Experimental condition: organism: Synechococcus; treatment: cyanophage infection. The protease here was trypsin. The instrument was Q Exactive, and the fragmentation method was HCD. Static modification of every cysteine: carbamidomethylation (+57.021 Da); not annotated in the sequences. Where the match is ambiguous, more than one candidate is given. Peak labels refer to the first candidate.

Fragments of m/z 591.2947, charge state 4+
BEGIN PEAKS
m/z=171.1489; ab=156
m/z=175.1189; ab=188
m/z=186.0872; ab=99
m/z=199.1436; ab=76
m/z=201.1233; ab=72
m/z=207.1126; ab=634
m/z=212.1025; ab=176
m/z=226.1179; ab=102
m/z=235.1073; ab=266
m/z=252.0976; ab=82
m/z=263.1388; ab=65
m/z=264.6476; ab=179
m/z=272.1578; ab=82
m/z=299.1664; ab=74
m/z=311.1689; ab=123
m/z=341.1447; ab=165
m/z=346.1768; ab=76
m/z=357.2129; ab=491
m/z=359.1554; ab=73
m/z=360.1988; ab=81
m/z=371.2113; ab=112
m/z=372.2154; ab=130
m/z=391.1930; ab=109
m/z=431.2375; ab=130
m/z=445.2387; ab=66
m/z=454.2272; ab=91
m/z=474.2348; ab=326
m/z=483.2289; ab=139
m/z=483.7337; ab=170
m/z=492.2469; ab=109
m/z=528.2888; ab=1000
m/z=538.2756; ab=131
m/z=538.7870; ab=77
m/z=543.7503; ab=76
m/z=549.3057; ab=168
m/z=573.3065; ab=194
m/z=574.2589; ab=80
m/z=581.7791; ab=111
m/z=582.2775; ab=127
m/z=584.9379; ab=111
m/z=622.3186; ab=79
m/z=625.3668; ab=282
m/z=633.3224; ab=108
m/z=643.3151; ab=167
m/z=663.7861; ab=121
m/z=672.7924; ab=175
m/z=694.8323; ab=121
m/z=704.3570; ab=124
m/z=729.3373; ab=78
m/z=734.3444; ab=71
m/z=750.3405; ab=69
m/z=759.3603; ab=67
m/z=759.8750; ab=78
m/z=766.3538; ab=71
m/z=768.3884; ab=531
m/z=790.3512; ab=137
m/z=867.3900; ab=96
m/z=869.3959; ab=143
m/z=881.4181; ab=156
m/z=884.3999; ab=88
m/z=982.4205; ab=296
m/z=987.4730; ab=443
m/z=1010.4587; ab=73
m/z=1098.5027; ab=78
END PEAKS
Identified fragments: 175.1189 = y1, 264.6476 = y5++, 360.1988 = y3, 431.2375 = y4, 528.2888 = y5, 625.3668 = b7, 643.3151 = y6, 790.3512 = y7, 869.3959 = y15++
Suggested sequence: AAGSKPIPTNKDTYQM(ox)DPANAR - fairly confident
Modified residues: oxidation on M16 | Molecular formula: C99H160N30O35S | Monoisotopic mass: 2361.1383 Da | Bond coverage: 7 of 21 | Measured neutral mass: 2361.150 Da | Order not fixed by the main ion series: A1-I7, P8-Q15, N20-A21